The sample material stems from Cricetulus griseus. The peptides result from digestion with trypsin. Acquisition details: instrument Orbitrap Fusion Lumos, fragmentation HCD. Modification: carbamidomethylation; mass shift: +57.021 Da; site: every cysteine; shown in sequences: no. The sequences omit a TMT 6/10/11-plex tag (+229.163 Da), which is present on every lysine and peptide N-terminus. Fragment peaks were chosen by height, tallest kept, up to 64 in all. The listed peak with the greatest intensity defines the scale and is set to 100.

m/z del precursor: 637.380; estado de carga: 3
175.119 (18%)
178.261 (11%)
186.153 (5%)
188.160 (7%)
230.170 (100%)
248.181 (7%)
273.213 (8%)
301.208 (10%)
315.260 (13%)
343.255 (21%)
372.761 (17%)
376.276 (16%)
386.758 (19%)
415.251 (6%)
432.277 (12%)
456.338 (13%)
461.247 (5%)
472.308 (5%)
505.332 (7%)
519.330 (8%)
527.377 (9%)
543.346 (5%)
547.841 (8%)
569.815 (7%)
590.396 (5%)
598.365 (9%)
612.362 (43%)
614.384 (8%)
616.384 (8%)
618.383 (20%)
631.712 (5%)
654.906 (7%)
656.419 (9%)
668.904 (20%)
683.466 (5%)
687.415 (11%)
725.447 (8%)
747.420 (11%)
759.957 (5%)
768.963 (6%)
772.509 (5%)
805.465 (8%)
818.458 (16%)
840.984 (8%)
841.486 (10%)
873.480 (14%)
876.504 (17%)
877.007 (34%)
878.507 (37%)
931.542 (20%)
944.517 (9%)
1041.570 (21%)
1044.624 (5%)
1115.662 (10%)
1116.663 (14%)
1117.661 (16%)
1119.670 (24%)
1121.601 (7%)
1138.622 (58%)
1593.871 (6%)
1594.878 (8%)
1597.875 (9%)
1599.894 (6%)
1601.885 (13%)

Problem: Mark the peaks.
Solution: 175.12: y1 +R, 461.25: y4 +SQA, 687.42: y6 +LL, 873.48: y8 +GE, 944.52: y9 +A, 1041.57: y10 +P, 1138.62: y11 +P, 569.82: y11^2, 805.47: y14^2 +GGK, 301.21: b1 +A, 415.25: b3 +GG, 772.51: b4 +K, 386.76: b4^2, 519.33: b7^2 +PPA, 547.84: b8^2 +G, 612.36: b9^2 +E, 668.90: b10^2 +L, 725.45: b11^2 +L, 768.96: b12^2 +S, 1121.60: y11-17, 759.96: b12-18^2, 273.21: a1, 472.31: int. GGK, 230.17: intact tag

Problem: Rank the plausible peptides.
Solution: AGGKPPAGELLSQAR 99%

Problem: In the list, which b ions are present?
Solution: b1, b3, b4, b7, b8, b9, b10, b11 and b12.

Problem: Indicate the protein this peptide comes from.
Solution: Leucine-rich PPR motif-containing protein, mitochondrial (Lrpprc, G3GV47), residues 43 to 57.